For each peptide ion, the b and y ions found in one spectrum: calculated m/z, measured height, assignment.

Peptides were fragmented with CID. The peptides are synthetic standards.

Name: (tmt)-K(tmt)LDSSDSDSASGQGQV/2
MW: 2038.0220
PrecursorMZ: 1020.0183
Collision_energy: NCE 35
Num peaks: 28
431.2249 20 y4
488.2463 20 y5
575.2784 70 y6
587.4281 90 b1
646.3155 20 y7
653.8482 210 b8++
697.3642 50 b9++
700.5121 40 b2
733.3475 180 y8
776.3987 120 b11++
804.9095 90 b12++
815.5391 589 b3
868.9388 639 b13++
897.4495 140 b14++
902.5712 30 b4
935.4065 90 y10
961.4788 999 b15++
989.6031 40 b5
1104.6301 460 b6
1191.6621 40 b7
1224.4974 110 y13
1306.6891 420 b8
1393.7211 60 b9
1464.7582 130 b10
1551.7903 70 b11
1608.8118 40 b12
1736.8702 20 b13
1793.8917 20 b14

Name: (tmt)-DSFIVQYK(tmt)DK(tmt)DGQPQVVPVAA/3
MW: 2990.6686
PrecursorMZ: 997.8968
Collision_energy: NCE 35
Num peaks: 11
357.2133 57 y4
777.9321 143 b9++
780.4614 29 y8
965.5414 29 y10
1014.0745 342 b11++
1042.5852 29 b12++
1106.6145 400 b13++
1219.1702 86 b15++
1268.7043 285 b16++
1318.2385 999 b17++
1554.8568 29 b9

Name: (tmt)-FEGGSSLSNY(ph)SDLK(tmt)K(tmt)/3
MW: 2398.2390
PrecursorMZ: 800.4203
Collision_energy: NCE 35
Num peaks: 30
367.2704 60 y2++
376.2757 250 y1
377.2386 150 b1
423.8125 999 y3++
481.3260 70 y4++
506.2812 260 b2
524.8420 70 y5++
563.3027 60 b3
620.3242 70 b4
646.3568 70 y6++
703.3782 60 y7++
707.3562 140 b5
733.5336 80 y2
746.8943 330 y8++
846.6177 160 y3
890.4683 100 y11++
907.4723 200 b7
918.9791 40 y12++
947.4898 310 y13++
961.6447 40 y4
994.5043 160 b8
1012.0111 50 y14++
1012.4926 380 b14++
1048.6766 70 y5
1108.5472 60 b9
1351.5769 30 b10
1438.6089 20 b11
1492.7812 10 y8
1553.6359 210 b12
1666.7200 20 b13

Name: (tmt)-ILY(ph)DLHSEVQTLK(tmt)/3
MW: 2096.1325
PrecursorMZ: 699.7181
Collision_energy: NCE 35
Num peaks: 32
245.1835 20 y2++
343.2543 220 b1
359.7367 30 y4++
376.2757 669 y1
409.2709 10 y5++
456.3383 90 b2
473.7922 70 y6++
489.3598 440 y2
517.3082 30 y7++
532.7726 589 b6++
576.2886 340 b7++
585.8376 230 y8++
590.4075 599 y3
640.8099 969 b8++
642.3797 669 y9++
690.3441 999 b9++
699.3680 10 b3
718.4661 599 y4
754.3734 649 b10++
804.8972 70 b11++
814.3950 799 b4
817.5345 340 y5
821.4080 40 y11++
861.4393 80 b12++
877.9500 100 y12++
927.4790 420 b5
946.5771 180 y6
1033.6091 320 y7
1064.5380 90 b6
1151.5699 10 b7
1170.6680 50 y8
1283.7521 10 y9

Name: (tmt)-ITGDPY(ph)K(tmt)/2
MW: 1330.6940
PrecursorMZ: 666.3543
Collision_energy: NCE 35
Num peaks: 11
343.2543 60 b1
376.2757 100 y1
444.3019 40 b2
501.3234 30 b3
616.3503 999 b4
619.3054 40 y2
716.3582 949 y3
831.3851 20 y4
888.4066 40 y5
956.4328 10 b6
989.4542 80 y6

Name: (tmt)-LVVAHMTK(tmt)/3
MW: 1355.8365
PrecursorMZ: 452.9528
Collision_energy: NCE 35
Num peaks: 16
304.6856 20 y3++
343.2543 10 b1
373.2151 180 y4++
375.2472 999 b5++
376.2757 210 y1
408.7336 20 y5++
440.7675 220 b6++
442.3227 60 b2
477.3234 719 y2
491.2913 120 b7++
507.8020 10 y7++
541.3911 110 b3
608.3639 539 y3
612.4282 749 b4
745.4228 10 y4
749.4871 60 b5

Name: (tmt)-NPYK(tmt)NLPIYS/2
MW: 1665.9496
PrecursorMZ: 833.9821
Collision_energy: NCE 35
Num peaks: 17
269.1132 20 y2
344.2131 130 b1
479.2500 90 y4
538.3187 310 b5++
592.3341 10 y5
594.8607 819 b6++
604.3292 20 b3
643.3871 130 b7++
662.3792 30 y9++
699.9291 999 b8++
781.4608 729 b9++
961.5871 40 b4
1063.6349 40 y7
1075.6300 100 b5
1188.7141 310 b6
1323.7510 200 y9
1398.8510 10 b8

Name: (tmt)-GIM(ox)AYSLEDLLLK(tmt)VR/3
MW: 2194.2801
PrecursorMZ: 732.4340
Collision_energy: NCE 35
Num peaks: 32
274.1874 20 y2
287.1917 20 b1
316.2263 10 y3++
372.7683 120 y4++
400.2757 40 b2
429.3103 40 y5++
485.8524 999 y6++
543.3658 240 y7++
547.3112 50 b3
607.8871 10 y8++
618.3483 40 b4
631.4453 70 y3
664.4291 30 y9++
707.9452 50 y10++
744.5293 100 y4
781.4116 80 b5
789.4769 50 y11++
824.9954 60 y12++
857.6134 60 y5
868.4436 40 b6
898.5131 80 y13++
955.0551 20 y14++
961.5573 120 b13++
970.6974 30 y6
981.5276 10 b7
1011.0915 270 b14++
1085.7244 40 y7
1110.5703 40 b8
1214.7670 20 y8
1225.5972 210 b9
1338.6813 20 b10
1414.8831 20 y10

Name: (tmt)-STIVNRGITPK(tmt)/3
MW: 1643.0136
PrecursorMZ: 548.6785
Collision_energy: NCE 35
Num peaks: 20
237.1679 30 y2++
287.6917 10 y3++
317.2022 30 b1
376.2757 110 y1
418.2499 30 b2
450.7769 140 b6++
473.3285 310 y2
479.2876 30 b7++
507.8165 20 y7++
531.3340 90 b3
535.8296 30 b8++
557.3507 30 y8++
574.3762 80 y3
586.3535 20 b9++
613.8928 50 y9++
630.4024 90 b4
664.4166 110 y10++
687.4603 20 y4
744.4817 999 y5
1171.6996 10 b9